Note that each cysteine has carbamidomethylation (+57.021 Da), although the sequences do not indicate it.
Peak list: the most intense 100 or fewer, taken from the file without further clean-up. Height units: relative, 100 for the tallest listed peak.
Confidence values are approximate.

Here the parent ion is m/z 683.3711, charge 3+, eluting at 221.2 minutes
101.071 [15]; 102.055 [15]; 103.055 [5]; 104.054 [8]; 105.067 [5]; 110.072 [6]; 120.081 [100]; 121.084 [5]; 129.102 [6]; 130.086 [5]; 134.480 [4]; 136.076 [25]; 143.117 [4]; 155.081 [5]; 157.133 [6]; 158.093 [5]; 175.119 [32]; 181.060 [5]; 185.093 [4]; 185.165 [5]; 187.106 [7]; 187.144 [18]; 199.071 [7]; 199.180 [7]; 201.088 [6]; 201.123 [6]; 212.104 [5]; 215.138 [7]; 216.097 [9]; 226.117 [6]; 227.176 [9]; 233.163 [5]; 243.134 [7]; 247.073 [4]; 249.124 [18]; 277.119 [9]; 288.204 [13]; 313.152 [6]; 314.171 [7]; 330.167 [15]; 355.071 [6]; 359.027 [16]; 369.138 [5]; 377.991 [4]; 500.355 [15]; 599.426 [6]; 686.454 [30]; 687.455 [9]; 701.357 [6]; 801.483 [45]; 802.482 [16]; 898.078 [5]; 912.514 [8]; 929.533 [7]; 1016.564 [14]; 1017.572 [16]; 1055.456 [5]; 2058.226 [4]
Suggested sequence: FESEILEAISQN(+0.98)SVVIIR
Chance of being right: 99%
Close rivals: -
Formula: C91H150N22O31; Organism: Homo sapiens; Precursor neutral mass: 2047.091 Da; Stretches of unproven order: F1-E2, S3-I9, V15-I16
Peaks accounted for: y1+ 175.12, y2+ 288.20, y4+ 500.36, y5+ 599.43, y6+ 686.45, y7+ 801.48, y8+ 929.53, y9+ 1016.56, b2+ 277.12, y1-NH3+ 158.09, y8-NH3+ 912.51, b6-H2O+ 701.36, a2+ 249.12, SV internal 187.11, IL-CO internal 199.18, EA internal 201.09, IS internal 201.12, EI-CO internal 215.14, SQ internal 216.10, IL internal 227.18, EI internal 243.13, LEA internal 314.17, SEI internal 330.17, Q immonium 101.07, E immonium 102.06, F immonium 120.08, F immonium iso1 121.08, y6+ iso1 687.46, y7+ iso1 802.48, y9+ iso1 1017.57

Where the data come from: This one is from Homo sapiens. Recorded for this sample: strain: primary human umbilical vein endothelial cells (HUVEC); material: cells; extract: nuclear protein fraction; treatment: untreated control; method: Q Exactive, data-dependent label-free. Digestion was done with trypsin. Fragmentation was done with HCD.